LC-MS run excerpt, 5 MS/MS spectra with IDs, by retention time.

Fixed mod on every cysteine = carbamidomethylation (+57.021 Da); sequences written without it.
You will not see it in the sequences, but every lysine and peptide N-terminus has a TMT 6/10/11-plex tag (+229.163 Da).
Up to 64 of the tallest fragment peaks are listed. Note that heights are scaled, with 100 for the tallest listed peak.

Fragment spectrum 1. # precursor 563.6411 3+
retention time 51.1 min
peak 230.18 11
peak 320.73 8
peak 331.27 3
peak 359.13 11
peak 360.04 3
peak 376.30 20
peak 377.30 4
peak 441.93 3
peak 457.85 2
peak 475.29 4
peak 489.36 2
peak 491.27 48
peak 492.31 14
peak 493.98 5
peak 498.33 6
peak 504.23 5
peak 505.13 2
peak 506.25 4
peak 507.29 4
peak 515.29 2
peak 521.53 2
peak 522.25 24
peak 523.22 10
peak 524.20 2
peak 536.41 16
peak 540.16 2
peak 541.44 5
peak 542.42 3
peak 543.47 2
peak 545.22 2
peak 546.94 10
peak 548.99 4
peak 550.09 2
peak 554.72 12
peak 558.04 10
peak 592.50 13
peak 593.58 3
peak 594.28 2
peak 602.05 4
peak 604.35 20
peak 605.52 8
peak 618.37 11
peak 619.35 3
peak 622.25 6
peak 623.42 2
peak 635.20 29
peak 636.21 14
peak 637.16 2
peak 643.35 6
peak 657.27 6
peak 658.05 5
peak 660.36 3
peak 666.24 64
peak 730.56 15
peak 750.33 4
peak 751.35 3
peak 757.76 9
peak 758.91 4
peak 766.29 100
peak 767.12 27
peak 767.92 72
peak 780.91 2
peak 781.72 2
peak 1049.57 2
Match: EFPGFLENQK plus a sodium ion in place of a proton (+21.982 Da), site not determined (0.90)
Peak identities:
peak 230.18 11 = ?
peak 320.73 8 = ?
peak 331.27 3 = a1
peak 359.13 11 = b1
peak 360.04 3 = b1+i
peak 376.30 20 = y1
peak 377.30 4 = y1+i
peak 441.93 3 = y5(2+)
peak 457.85 2 = ?
peak 475.29 4 = ?
peak 489.36 2 = ?
peak 491.27 48 = ?
peak 492.31 14 = ?
peak 493.98 5 = ?
peak 498.33 6 = ?
peak 504.23 5 = y2
peak 505.13 2 = y2+i
peak 506.25 4 = b2
peak 507.29 4 = ?
peak 515.29 2 = ?
peak 521.53 2 = ?
peak 522.25 24 = ?
peak 523.22 10 = ?
peak 524.20 2 = ?
peak 536.41 16 = b7(2+)
peak 540.16 2 = ?
peak 541.44 5 = ?
peak 542.42 3 = ?
peak 543.47 2 = ?
peak 545.22 2 = ?
peak 546.94 10 = ?
peak 548.99 4 = ?
peak 550.09 2 = ?
peak 554.72 12 = ?
peak 558.04 10 = precursor-H2O(3+)
peak 592.50 13 = y8(2+)
peak 593.58 3 = ?
peak 594.28 2 = ?
peak 602.05 4 = ?
peak 604.35 20 = ?
peak 605.52 8 = ?
peak 618.37 11 = y3
peak 619.35 3 = y3+i
peak 622.25 6 = ?
peak 623.42 2 = ?
peak 635.20 29 = ?
peak 636.21 14 = ?
peak 637.16 2 = ?
peak 643.35 6 = ?
peak 657.27 6 = ?
peak 658.05 5 = ?
peak 660.36 3 = b4
peak 666.24 64 = y9(2+)
peak 730.56 15 = ?
peak 750.33 4 = ?
peak 751.35 3 = ?
peak 757.76 9 = ?
peak 758.91 4 = ?
peak 766.29 100 = ?
peak 767.12 27 = ?
peak 767.92 72 = ?
peak 780.91 2 = ?
peak 781.72 2 = ?
peak 1049.57 2 = ?

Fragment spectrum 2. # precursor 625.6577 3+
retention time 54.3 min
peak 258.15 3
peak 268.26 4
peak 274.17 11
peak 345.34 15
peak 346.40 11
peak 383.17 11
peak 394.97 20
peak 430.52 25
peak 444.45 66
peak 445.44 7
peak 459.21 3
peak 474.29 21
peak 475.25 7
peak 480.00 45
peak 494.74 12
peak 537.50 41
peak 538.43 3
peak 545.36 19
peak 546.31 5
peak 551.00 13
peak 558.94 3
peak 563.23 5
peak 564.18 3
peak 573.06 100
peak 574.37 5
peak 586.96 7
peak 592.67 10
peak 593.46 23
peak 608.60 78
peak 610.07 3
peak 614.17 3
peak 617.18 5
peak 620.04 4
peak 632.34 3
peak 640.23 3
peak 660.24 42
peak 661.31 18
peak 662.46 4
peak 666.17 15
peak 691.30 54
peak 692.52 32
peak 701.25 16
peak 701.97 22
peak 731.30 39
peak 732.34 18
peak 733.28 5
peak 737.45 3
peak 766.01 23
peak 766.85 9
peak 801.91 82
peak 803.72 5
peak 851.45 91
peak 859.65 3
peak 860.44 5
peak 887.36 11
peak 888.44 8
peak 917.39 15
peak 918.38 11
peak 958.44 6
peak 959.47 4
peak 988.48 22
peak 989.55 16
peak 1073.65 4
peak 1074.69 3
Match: WFQPVAN(deam)AADAEAVR (0.99)
Elemental formula: C82[13C]4H128N21[15N]O25 | Calculated monoisotopic mass: 1873.9526 Da | Precursor mass error: -0.7 ppm | Explained intensity: 55% | Bond coverage: 11 of 14 | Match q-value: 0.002
Peak identities:
peak 258.15 3 = ?
peak 268.26 4 = ?
peak 274.17 11 = y2
peak 345.34 15 = y3
peak 346.40 11 = ?
peak 383.17 11 = ?
peak 394.97 20 = ?
peak 430.52 25 = ?
peak 444.45 66 = ?
peak 445.44 7 = ?
peak 459.21 3 = y9(2+)
peak 474.29 21 = y4
peak 475.25 7 = y4+i
peak 480.00 45 = ?
peak 494.74 12 = y10(2+)
peak 537.50 41 = b7(2+)
peak 538.43 3 = ?
peak 545.36 19 = y5
peak 546.31 5 = y5+i
peak 551.00 13 = ?
peak 558.94 3 = ?
peak 563.23 5 = b2
peak 564.18 3 = ?
peak 573.06 100 = b8(2+)
peak 574.37 5 = ?
peak 586.96 7 = ?
peak 592.67 10 = y12(2+)
peak 593.46 23 = ?
peak 608.60 78 = b9(2+)
peak 610.07 3 = ?
peak 614.17 3 = ?
peak 617.18 5 = ?
peak 620.04 4 = ?
peak 632.34 3 = ?
peak 640.23 3 = ?
peak 660.24 42 = y6
peak 661.31 18 = y6+i
peak 662.46 4 = ?
peak 666.17 15 = b10(2+)
peak 691.30 54 = b3
peak 692.52 32 = ?
peak 701.25 16 = b11(2+)
peak 701.97 22 = ?
peak 731.30 39 = y7
peak 732.34 18 = y7+i
peak 733.28 5 = ?
peak 737.45 3 = ?
peak 766.01 23 = b12(2+)
peak 766.85 9 = ?
peak 801.91 82 = ?
peak 803.72 5 = ?
peak 851.45 91 = ?
peak 859.65 3 = ?
peak 860.44 5 = ?
peak 887.36 11 = b5
peak 888.44 8 = b5+i
peak 917.39 15 = y9
peak 918.38 11 = y9+i
peak 958.44 6 = b6
peak 959.47 4 = b6+i
peak 988.48 22 = y10
peak 989.55 16 = y10+i
peak 1073.65 4 = b7
peak 1074.69 3 = b7+i

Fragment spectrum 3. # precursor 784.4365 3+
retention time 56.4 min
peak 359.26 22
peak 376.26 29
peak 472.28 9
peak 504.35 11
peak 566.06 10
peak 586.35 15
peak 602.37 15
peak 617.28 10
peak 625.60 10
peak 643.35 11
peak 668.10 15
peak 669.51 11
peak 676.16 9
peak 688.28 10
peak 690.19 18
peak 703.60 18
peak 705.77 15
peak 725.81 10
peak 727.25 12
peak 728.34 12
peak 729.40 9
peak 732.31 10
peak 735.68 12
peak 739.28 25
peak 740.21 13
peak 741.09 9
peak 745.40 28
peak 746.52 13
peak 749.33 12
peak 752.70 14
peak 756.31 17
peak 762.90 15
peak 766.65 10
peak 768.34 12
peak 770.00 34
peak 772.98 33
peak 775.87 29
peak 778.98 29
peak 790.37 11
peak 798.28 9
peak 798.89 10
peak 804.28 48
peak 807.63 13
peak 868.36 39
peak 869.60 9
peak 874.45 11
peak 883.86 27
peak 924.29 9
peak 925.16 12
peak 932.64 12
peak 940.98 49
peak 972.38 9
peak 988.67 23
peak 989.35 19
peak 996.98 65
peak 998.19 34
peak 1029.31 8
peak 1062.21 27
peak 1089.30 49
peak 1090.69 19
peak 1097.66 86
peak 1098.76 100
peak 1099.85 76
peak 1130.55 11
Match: EINGISVANQTVEQLQK and a sodium ion in place of a proton (+21.982 Da), position not fixed by the fragments (0.90)
Peak identities:
peak 359.26 22 = b1 or y1-NH3
peak 376.26 29 = y1
peak 472.28 9 = b2
peak 504.35 11 = y2
peak 566.06 10 = ?
peak 586.35 15 = b3
peak 602.37 15 = ?
peak 617.28 10 = y3
peak 625.60 10 = ?
peak 643.35 11 = b4
peak 668.10 15 = ?
peak 669.51 11 = ?
peak 676.16 9 = ?
peak 688.28 10 = ?
peak 690.19 18 = ?
peak 703.60 18 = ?
peak 705.77 15 = ?
peak 725.81 10 = ?
peak 727.25 12 = ?
peak 728.34 12 = ?
peak 729.40 9 = ?
peak 732.31 10 = ?
peak 735.68 12 = ?
peak 739.28 25 = ?
peak 740.21 13 = ?
peak 741.09 9 = ?
peak 745.40 28 = y4
peak 746.52 13 = y4+i
peak 749.33 12 = ?
peak 752.70 14 = ?
peak 756.31 17 = b5
peak 762.90 15 = ?
peak 766.65 10 = ?
peak 768.34 12 = ?
peak 770.00 34 = ?
peak 772.98 33 = ?
peak 775.87 29 = ?
peak 778.98 29 = ?
peak 790.37 11 = ?
peak 798.28 9 = ?
peak 798.89 10 = ?
peak 804.28 48 = b13(2+)
peak 807.63 13 = ?
peak 868.36 39 = b14(2+)
peak 869.60 9 = ?
peak 874.45 11 = ?
peak 883.86 27 = ?
peak 924.29 9 = ?
peak 925.16 12 = ?
peak 932.64 12 = ?
peak 940.98 49 = y15(2+)
peak 972.38 9 = ?
peak 988.67 23 = ?
peak 989.35 19 = ?
peak 996.98 65 = y16(2+)
peak 998.19 34 = ?
peak 1029.31 8 = ?
peak 1062.21 27 = ?
peak 1089.30 49 = ?
peak 1090.69 19 = ?
peak 1097.66 86 = ?
peak 1098.76 100 = ?
peak 1099.85 76 = ?
peak 1130.55 11 = ?

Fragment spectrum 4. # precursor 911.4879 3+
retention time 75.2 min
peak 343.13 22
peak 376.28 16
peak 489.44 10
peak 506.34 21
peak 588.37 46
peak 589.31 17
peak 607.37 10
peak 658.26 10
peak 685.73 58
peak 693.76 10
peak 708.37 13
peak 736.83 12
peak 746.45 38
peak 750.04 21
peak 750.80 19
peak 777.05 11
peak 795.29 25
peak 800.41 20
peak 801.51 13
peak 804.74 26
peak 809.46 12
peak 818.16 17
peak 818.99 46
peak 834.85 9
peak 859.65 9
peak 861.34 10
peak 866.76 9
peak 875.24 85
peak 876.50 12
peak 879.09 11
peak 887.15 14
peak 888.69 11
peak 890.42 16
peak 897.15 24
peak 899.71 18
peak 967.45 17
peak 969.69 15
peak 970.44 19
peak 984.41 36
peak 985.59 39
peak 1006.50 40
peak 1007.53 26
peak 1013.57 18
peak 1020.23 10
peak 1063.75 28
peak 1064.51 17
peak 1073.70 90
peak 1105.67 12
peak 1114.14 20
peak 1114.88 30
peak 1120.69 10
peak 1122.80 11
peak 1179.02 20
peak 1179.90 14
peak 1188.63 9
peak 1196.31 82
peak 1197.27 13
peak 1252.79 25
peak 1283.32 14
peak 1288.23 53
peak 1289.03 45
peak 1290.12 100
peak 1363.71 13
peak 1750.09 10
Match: LYTTSPNVEESYLPSPDVLK, carrying a sodium ion in place of a proton (+21.982 Da) at an undetermined site (0.90)
Peak identities:
peak 343.13 22 = b1
peak 376.28 16 = y1
peak 489.44 10 = ?
peak 506.34 21 = b2
peak 588.37 46 = y3
peak 589.31 17 = ?
peak 607.37 10 = b3
peak 658.26 10 = ?
peak 685.73 58 = ?
peak 693.76 10 = b10(2+)
peak 708.37 13 = b4
peak 736.83 12 = b11(2+)
peak 746.45 38 = ?
peak 750.04 21 = y11(2+)
peak 750.80 19 = ?
peak 777.05 11 = ?
peak 795.29 25 = b5
peak 800.41 20 = y5
peak 801.51 13 = y5+i
peak 804.74 26 = ?
peak 809.46 12 = b12-H2O(2+)
peak 818.16 17 = ?
peak 818.99 46 = ?
peak 834.85 9 = ?
peak 859.65 9 = ?
peak 861.34 10 = ?
peak 866.76 9 = ?
peak 875.24 85 = b13(2+)
peak 876.50 12 = ?
peak 879.09 11 = ?
peak 887.15 14 = ?
peak 888.69 11 = ?
peak 890.42 16 = ?
peak 897.15 24 = ?
peak 899.71 18 = ?
peak 967.45 17 = y7-NH3 or b15(2+)
peak 969.69 15 = y15(2+)
peak 970.44 19 = ?
peak 984.41 36 = y7
peak 985.59 39 = ?
peak 1006.50 40 = b7
peak 1007.53 26 = b7+i
peak 1013.57 18 = ?
peak 1020.23 10 = ?
peak 1063.75 28 = y17(2+)
peak 1064.51 17 = ?
peak 1073.70 90 = ?
peak 1105.67 12 = b8 or y18-NH3(2+)
peak 1114.14 20 = y18(2+)
peak 1114.88 30 = ?
peak 1120.69 10 = ?
peak 1122.80 11 = b18(2+)
peak 1179.02 20 = b19(2+)
peak 1179.90 14 = ?
peak 1188.63 9 = ?
peak 1196.31 82 = ?
peak 1197.27 13 = ?
peak 1252.79 25 = ?
peak 1283.32 14 = ?
peak 1288.23 53 = ?
peak 1289.03 45 = ?
peak 1290.12 100 = ?
peak 1363.71 13 = ?
peak 1750.09 10 = ?

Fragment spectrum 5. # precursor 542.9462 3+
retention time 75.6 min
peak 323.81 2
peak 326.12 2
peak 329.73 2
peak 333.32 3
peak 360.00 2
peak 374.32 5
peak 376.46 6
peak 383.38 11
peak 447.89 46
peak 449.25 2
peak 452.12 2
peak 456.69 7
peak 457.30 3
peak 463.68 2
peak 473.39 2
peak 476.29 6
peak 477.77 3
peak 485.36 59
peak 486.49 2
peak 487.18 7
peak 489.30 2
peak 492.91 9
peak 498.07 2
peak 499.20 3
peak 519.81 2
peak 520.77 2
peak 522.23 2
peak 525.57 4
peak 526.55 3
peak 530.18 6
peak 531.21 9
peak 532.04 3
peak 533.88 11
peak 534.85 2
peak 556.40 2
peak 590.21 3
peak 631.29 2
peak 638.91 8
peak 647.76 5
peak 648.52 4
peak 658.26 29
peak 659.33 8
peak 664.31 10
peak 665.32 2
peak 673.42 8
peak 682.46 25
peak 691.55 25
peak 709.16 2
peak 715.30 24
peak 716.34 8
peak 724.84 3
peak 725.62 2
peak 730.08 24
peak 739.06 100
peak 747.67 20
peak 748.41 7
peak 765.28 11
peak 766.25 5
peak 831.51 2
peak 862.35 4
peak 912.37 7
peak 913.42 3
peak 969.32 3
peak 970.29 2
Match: DFTATFGPLDSLN (0.99)
Elemental formula: C71[13C]4H112N15[15N]O24 | Calculated monoisotopic mass: 1625.8140 Da | Precursor mass error: +1.7 ppm | Explained intensity: 73% | Bond coverage: 9 of 12 | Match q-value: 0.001 | Termini: one end was not made by the enzyme
Peak identities:
peak 323.81 2 = ?
peak 326.12 2 = ?
peak 329.73 2 = ?
peak 333.32 3 = ?
peak 360.00 2 = ?
peak 374.32 5 = ?
peak 376.46 6 = ?
peak 383.38 11 = b5(2+)
peak 447.89 46 = b6-H2O(2+)
peak 449.25 2 = ?
peak 452.12 2 = ?
peak 456.69 7 = b6(2+)
peak 457.30 3 = ?
peak 463.68 2 = ?
peak 473.39 2 = ?
peak 476.29 6 = ?
peak 477.77 3 = ?
peak 485.36 59 = b7(2+)
peak 486.49 2 = ?
peak 487.18 7 = ?
peak 489.30 2 = ?
peak 492.91 9 = ?
peak 498.07 2 = ?
peak 499.20 3 = ?
peak 519.81 2 = ?
peak 520.77 2 = ?
peak 522.23 2 = ?
peak 525.57 4 = ?
peak 526.55 3 = ?
peak 530.18 6 = ?
peak 531.21 9 = ?
peak 532.04 3 = ?
peak 533.88 11 = b8(2+)
peak 534.85 2 = ?
peak 556.40 2 = ?
peak 590.21 3 = b9(2+)
peak 631.29 2 = ?
peak 638.91 8 = b10-H2O(2+)
peak 647.76 5 = b10(2+)
peak 648.52 4 = ?
peak 658.26 29 = y6
peak 659.33 8 = y6+i
peak 664.31 10 = b4
peak 665.32 2 = b4+i
peak 673.42 8 = ?
peak 682.46 25 = b11-H2O(2+)
peak 691.55 25 = b11(2+)
peak 709.16 2 = ?
peak 715.30 24 = y7
peak 716.34 8 = y7+i
peak 724.84 3 = ?
peak 725.62 2 = ?
peak 730.08 24 = ?
peak 739.06 100 = b12-H2O(2+)
peak 747.67 20 = b12(2+)
peak 748.41 7 = ?
peak 765.28 11 = b5
peak 766.25 5 = b5+i
peak 831.51 2 = ?
peak 862.35 4 = y8
peak 912.37 7 = b6
peak 913.42 3 = b6+i
peak 969.32 3 = b7
peak 970.29 2 = b7+i

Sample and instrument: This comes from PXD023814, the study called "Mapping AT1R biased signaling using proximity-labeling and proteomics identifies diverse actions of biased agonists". Source species: Homo sapiens. Conditions of this sample: material: cells (streptavidin-enriched proximity-labeled proteins); genotype: doxycycline-inducible AT1R-APEX overexpression; extract: biotin-streptavidin enrichment; method: TMT multiplexed labeling, Orbitrap. The peptides result from digestion with trypsin. Precursors were fragmented using CID. Fragment masses are of low resolution, good to about 0.5 m/z.